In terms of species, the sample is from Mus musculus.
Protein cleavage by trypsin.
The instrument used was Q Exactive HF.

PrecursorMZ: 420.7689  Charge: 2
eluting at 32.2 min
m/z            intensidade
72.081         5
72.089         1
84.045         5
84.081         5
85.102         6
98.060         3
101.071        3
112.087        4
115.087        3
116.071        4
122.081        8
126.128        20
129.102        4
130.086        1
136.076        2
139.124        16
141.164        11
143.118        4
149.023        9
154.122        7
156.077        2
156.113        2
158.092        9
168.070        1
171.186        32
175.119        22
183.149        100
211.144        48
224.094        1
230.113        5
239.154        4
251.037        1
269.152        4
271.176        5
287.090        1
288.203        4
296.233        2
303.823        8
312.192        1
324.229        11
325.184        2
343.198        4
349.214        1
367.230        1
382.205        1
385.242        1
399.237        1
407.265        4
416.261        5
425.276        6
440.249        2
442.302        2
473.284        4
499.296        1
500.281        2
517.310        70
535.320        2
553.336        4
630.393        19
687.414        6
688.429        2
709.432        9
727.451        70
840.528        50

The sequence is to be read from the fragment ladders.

The uncharged mass of the precursor at m/z 420.7689 (2+) is 839.523 Da.

Stepping through the y ions from the C-terminus, beginning from water plus a proton (19.018):
y1 175.119: +156.101 = R
y2 288.203: +113.084 = L/I
y3 416.261: +128.058 = Q
y4 517.310: +101.049 = T
y5 630.393: +113.083 = L/I
y6 727.451: +97.058 = P
From the final y ion to the whole peptide (MH+): 113.08 = L/I

b series from the N-terminal end, starting value H+ (1.007):
b2 211.144: +210.137 = tentatively L/I + P, order unknown
b3 324.229: +113.085 = L/I
b4 425.276: +101.047 = T
b5 553.336: +128.060 = Q
Step from the last b ion to MH+ less water: 269.18 = tentatively L/I + R, order unknown

Spectrum assigned to LPLTQLR (calc. 839.523 Da). Caveat: nothing in these steps tells L from I.

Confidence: 99%
Fragment annotation: imm. Q-NH3 (84.05), imm. Q (101.07), imm. R-NH3 (112.09), y1-NH3 (158.09), y1 (175.12), a2 (183.15), b2 (211.14), internal-TQ (230.11), y2-NH3 (271.18), y2 (288.20), a3 (296.23), internal-PLT (312.19), b3 (324.23), internal-LTQ-H2O (325.18), internal-LTQ (343.20), y3-NH3 (399.24), b4-H2O (407.27), y3 (416.26), b4 (425.28), internal-PLTQ (440.25), y4-H2O (499.30), y4-NH3 (500.28), y4 (517.31), b5-H2O (535.32), b5 (553.34), y5 (630.39), y6-H2O (709.43), y6 (727.45), prec (840.53)